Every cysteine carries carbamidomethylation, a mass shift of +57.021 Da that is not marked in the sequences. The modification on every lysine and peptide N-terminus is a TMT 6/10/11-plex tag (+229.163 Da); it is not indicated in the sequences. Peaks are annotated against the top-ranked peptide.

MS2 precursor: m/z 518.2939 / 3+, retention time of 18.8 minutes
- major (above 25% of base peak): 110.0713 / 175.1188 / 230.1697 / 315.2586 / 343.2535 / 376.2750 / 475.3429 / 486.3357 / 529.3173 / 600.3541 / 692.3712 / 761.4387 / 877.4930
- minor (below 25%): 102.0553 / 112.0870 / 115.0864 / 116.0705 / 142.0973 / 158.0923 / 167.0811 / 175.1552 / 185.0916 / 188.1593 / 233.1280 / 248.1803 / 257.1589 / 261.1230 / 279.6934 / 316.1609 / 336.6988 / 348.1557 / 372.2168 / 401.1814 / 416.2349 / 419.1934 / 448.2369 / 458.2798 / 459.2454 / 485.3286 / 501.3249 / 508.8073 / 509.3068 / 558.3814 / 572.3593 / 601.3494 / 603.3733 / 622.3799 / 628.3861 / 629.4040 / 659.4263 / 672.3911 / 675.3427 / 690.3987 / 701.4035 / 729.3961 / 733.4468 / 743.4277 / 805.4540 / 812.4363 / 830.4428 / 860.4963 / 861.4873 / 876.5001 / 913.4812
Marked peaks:
m/z 102.0553: imm E
m/z 230.1697: tag ion
m/z 315.2586: a1
m/z 343.2535: b1
m/z 348.1557: internal TM(ox)V
m/z 376.2750: y1
m/z 458.2798: b2
m/z 475.3429: y2
m/z 501.3249: a3
m/z 529.3173: b3
m/z 558.3814: y3-CH4SO
m/z 572.3593: a4
m/z 600.3541: b4
m/z 622.3799: y3
m/z 659.4263: y4-CH4SO
m/z 701.4035: a5
m/z 729.3961: b5
m/z 812.4363: b6-H2O
m/z 830.4428: b6
m/z 913.4812: b7-H2O
Rank 1: LDAAETTM(ox)VK
Est. probability: 0.99
Monoisotopic mass: 1551.8584 Da; Precursor error: +1.0 ppm; Intensity explained: 47%; Cleavages seen: 9 of 9; Protein match: SUMO-activating enzyme subunit 1 (CCDC9, A0A8V0Y3F7); Residues: 203-212; Species: Gallus gallus; Precursor neutral mass: 1551.860 Da

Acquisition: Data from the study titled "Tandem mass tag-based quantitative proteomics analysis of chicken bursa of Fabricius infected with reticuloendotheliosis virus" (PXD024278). Source species: Gallus gallus. The sample: strain: specific-pathogen-free chicken; material: bursa of Fabricius; fraction: 8. Enzyme used for proteolysis: trypsin. How were the spectra acquired? On Q Exactive Plus, using HCD.